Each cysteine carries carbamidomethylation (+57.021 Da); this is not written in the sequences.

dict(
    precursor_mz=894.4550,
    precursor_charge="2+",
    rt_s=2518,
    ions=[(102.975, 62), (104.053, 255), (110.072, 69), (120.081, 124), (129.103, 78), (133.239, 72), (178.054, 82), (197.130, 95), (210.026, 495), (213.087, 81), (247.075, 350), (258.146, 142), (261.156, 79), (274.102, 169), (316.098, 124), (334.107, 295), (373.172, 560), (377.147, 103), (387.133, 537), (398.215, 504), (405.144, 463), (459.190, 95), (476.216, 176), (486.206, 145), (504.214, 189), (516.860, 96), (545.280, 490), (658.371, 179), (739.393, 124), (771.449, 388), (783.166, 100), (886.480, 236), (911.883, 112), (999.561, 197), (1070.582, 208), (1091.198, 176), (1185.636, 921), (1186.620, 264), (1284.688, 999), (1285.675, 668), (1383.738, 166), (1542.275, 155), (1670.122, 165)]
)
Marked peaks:
261.16 → y2
398.22 → y3
545.28 → y4
658.37 → y5
771.45 → y6
886.48 → y7
999.56 → y8
1070.58 → y9
1185.64 → y10
1284.69 → y11
1383.74 → y12
247.08 → b2
334.11 → b3
405.14 → b4
504.21 → b5
129.10 → y1-H2O
316.10 → b3-H2O
387.13 → b4-H2O
486.21 → b5-H2O
377.15 → a4
476.22 → a5
258.15 → int(SAV)
274.10 → int(DSA)
373.17 → int(DSAV)
104.05 → M immonium
110.07 → H immonium
120.08 → F immonium
Top candidate: MDSAVVDALDILFHNK (99%)
Chemical formula: C79H126N20O25S
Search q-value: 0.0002
Precursor neutral mass: 1786.895 Da
Order taken from the database: M1-D2, N15-K16

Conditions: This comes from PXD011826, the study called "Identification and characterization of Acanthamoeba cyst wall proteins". Derived from Acanthamoeba castellanii str. Neff. Proteins were subjected to digestion with trypsin.